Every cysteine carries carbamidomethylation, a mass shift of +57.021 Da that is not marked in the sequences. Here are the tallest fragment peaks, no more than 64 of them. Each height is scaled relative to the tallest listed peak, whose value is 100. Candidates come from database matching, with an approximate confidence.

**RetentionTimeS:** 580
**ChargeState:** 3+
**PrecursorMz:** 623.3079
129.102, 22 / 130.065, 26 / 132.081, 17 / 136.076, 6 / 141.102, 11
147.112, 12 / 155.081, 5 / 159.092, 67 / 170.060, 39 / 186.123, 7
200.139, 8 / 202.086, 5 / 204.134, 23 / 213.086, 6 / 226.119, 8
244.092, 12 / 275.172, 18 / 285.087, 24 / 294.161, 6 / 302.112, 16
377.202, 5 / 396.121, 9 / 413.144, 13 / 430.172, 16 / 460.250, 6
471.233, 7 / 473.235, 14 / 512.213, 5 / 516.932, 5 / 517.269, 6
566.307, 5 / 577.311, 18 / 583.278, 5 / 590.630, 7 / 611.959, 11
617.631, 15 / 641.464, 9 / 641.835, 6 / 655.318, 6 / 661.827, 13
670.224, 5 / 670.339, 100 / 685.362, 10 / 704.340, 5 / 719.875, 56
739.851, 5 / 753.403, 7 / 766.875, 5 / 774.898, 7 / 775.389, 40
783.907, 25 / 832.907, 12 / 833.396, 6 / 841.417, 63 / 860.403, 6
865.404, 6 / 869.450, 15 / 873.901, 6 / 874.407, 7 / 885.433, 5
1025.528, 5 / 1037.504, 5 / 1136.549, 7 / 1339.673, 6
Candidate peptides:
* WDQVGEQRPSPQGQAGK - 99%
PTMs: none; Explained intensity: 66%; Bond coverage: 12 of 16; Species: Canis lupus
Peak assignments: {"129.102": "y1-H2O+", "147.112": "y1+", "159.092": "Imm-W", "186.123": "y2-H2O+", "204.134": "y2+", "226.119": "int(PQ)", "244.092": "int(DQ)", "275.172": "y3+", "302.112": "b2+", "413.144": "b3-NH3+", "430.172": "b3+", "460.250": "y5+", "471.233": "int(GEQR)", "512.213": "b4-NH3+", "577.311": "y11++", "583.278": "b10-H2O++", "617.631": "precursor-NH3+++", "641.835": "y12++", "661.827": "y13-NH3++", "670.339": "y13++", "685.362": "y7+", "719.875": "y14++", "774.898": "y15-H2O++", "775.389": "y15-NH3++", "783.907": "y15++", "841.417": "y16++", "869.450": "y9+", "1339.673": "y13+"}

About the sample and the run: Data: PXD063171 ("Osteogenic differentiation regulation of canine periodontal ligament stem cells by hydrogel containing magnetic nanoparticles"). The material is from Canis lupus lupus. The sample: material: periodontal ligament stem cells. Proteins were subjected to digestion with trypsin. Data acquired on Q Exactive.